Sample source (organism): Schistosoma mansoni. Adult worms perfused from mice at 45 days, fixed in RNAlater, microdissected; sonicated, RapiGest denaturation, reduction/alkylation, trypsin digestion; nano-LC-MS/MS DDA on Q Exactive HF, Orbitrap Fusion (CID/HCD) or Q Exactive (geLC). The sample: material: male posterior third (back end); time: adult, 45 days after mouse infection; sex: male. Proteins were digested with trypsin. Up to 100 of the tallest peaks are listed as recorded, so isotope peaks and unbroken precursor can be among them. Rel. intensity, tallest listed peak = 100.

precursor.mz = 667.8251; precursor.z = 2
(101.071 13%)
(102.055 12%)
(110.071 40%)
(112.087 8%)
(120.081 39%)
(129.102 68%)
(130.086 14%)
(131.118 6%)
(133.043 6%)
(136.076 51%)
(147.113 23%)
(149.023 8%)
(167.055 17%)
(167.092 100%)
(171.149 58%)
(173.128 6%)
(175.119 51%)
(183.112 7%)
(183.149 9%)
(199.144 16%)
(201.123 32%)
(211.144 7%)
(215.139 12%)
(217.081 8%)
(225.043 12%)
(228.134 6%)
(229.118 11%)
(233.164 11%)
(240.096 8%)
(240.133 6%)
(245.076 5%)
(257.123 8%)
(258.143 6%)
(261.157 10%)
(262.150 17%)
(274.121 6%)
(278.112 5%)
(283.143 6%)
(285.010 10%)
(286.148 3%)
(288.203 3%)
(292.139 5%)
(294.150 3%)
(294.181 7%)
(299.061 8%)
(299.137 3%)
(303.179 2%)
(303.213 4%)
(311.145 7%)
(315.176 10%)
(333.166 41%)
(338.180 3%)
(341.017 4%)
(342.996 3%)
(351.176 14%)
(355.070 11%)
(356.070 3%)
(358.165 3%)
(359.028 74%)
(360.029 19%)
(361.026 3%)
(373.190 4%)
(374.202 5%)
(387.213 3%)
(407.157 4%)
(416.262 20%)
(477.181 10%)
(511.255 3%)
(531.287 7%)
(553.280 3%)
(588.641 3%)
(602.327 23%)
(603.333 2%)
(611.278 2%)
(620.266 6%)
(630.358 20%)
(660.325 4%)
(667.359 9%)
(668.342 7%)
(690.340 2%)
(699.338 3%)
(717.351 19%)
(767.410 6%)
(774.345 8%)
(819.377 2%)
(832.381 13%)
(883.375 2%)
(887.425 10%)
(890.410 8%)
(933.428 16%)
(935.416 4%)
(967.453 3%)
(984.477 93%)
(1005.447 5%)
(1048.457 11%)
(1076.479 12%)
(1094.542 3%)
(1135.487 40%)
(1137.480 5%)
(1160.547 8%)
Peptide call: FYQEHPLSASR
Match confidence: 90%
Other candidates: none
Modified residues: none
Elemental formula: C60H87N17O18
Mass error: -4.4 ppm
Matched intensity: 21%
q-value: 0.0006
Protein match: RNA helicase (A0A3Q0KCI5)
Protein positions: 53-63
Residues whose order the peaks leave open: F1-Y2, Q3-E4, P6-A9
Annotation: 175.119 [y1], 136.076 [immonium Y], 110.071 [immonium H], 120.081 [immonium F], 630.358 [y6], 262.150 [y2], 101.071 [immonium Q], 102.055 [immonium E], 315.176 [y3-H2O], 112.087 [immonium R-NH3], 1160.547 [b10], 311.145 [b2], 283.143 [a2], 767.410 [y7]